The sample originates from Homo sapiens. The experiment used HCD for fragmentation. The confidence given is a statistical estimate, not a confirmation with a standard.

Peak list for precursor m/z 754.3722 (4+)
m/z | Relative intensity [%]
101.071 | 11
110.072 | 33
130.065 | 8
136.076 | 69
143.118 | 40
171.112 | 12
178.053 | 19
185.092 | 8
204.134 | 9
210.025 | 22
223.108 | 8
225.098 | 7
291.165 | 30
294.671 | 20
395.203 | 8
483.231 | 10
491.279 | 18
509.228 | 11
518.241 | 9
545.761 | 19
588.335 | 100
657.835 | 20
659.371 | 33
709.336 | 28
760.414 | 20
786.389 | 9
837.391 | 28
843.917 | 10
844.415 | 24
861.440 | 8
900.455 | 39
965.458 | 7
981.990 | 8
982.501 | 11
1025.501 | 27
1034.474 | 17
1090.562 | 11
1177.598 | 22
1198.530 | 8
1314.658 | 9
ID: AVSHWQQQSYLDSGIHSGATTTAPSLSGK (0.99)
Chemical formula: C130H200N38O45 | Theoretical neutral mass: 3013.4530 Da | Precursor error: +2.2 ppm | Matched intensity: 84% | Protein: Catenin beta-1 (CTNNB1, P35222) | Protein positions: 21-49 | Species: Homo sapiens | Observed mass: 3013.460 Da | Order not fixed by the main ion series: A1-V2, S3-H4, W5-Q6, S13-I15, G18-T21, S25-L26, G28-K29
Peak labels: 204.134 y2; 291.165 y3; 491.279 y5; 588.335 y6; 294.671 y6^2; 659.371 y7; 760.414 y8; 1090.562 y12; 1177.598 y13; 1314.658 y14; 657.835 y14^2; 786.389 y17^2; 843.917 y18^2; 900.455 y19^2; 981.990 y20^2; 1025.501 y21^2; 171.112 b2; 395.203 b4; 709.336 b6; 837.391 b7; 965.458 b8; 483.231 b8^2; 1034.474 b9-H2O; 518.241 b9-NH3^2; 1198.530 b10-NH3; 143.118 a2; 185.092 internal PS; 225.098 internal SH; 101.071 imm(Q); 110.072 imm(H); 136.076 imm(Y)